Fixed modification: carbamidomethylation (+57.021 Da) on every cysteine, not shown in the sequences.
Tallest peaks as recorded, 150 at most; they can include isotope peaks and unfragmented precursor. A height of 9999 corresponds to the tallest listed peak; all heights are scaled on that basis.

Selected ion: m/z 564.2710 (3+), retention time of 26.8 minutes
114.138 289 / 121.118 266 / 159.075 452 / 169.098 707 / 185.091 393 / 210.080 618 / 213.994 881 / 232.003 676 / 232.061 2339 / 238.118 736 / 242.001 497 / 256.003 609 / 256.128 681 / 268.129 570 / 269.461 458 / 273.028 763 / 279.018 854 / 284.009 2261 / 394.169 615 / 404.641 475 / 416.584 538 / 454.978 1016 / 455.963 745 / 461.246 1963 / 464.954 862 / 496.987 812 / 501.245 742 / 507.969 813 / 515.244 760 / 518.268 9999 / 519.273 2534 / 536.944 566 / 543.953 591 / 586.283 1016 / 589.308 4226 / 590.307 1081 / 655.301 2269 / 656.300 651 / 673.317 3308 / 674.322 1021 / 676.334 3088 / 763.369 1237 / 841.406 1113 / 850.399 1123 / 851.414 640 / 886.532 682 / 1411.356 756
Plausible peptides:
  PSTTGAASPASSSAGGSAAR [firm, 99%]
Chemical formula: C66H111N23O29 | Precursor mass error: -0.4 ppm | Matched intensity: 67% | Cleavages seen: 10 of 19 | Protein match: Endothelial transcription factor GATA-2 (GATA2, P23769) | Protein positions: 185-204 | Observed mass: 1689.791 Da | Stretches of unproven order: P1-S2, T3-A6, P9-A10, G16-R20
Annotated peaks:
159.08 internal TG
169.10 internal PA
185.09 b2
238.12 internal ASP-H2O
256.13 internal ASP
268.13 b3-H2O
461.25 y5
501.25 y6-NH3
515.24 b6
518.27 y6
519.27 y6 M+1
586.28 b7
589.31 y7
590.31 y7 M+1
655.30 b8-H2O
656.30 b8-H2O M+1
673.32 b8
674.32 b8 M+1
676.33 y8
763.37 y9
841.41 b10
850.40 y10

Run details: Biological source: Homo sapiens. Precursor fragmentation: HCD.